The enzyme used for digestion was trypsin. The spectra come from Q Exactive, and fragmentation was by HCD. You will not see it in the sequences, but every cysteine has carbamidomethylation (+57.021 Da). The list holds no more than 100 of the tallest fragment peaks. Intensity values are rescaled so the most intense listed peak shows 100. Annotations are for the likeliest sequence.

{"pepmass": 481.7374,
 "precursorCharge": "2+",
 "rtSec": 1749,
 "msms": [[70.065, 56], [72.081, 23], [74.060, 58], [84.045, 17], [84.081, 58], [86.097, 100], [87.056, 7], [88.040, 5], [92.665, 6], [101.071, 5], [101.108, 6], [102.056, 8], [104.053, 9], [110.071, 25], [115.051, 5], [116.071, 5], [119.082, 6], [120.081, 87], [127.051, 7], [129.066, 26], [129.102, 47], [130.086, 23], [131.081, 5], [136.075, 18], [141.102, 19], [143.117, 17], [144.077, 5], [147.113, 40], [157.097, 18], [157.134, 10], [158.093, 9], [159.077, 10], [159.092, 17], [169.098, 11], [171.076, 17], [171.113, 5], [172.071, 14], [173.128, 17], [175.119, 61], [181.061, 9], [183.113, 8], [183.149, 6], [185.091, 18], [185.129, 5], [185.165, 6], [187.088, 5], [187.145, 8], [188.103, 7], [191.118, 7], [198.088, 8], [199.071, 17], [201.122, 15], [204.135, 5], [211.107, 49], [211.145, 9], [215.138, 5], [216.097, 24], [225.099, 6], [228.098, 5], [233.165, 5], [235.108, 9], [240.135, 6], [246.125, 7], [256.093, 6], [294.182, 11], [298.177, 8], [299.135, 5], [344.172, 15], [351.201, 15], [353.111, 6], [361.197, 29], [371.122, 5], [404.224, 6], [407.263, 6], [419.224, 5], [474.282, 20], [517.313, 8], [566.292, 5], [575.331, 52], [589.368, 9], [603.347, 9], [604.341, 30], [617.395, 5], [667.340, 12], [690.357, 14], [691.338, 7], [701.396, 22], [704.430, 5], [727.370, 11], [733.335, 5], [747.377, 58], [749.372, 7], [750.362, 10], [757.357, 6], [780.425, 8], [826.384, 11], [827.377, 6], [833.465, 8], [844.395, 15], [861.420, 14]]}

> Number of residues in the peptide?
The peptide is 8 residues long.

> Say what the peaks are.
{"y1 +R": 175.119, "y2 +W": 361.197, "y3 +L": 474.282, "y4 +T": 575.331, "y5 +D": 690.357, "y6 +G": 747.377, "y7 +N": 861.420, "b2 +TN": 216.097, "y1-NH3": 158.093, "y2-NH3": 344.172, "y7-NH3": 844.395, "b2-H2O": 198.088, "b2-NH3": 199.071, "b3-NH3": 256.093, "b4-NH3": 371.122, "a1": 74.060, "a2": 188.103, "immonium L/I": 86.097, "immonium N": 87.056, "immonium D": 88.040, "immonium W": 159.092}

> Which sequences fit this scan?
TNGDTLWR, confident

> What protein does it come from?
Polymeric immunoglobulin receptor (PIGR, P01833), residues 443 to 450.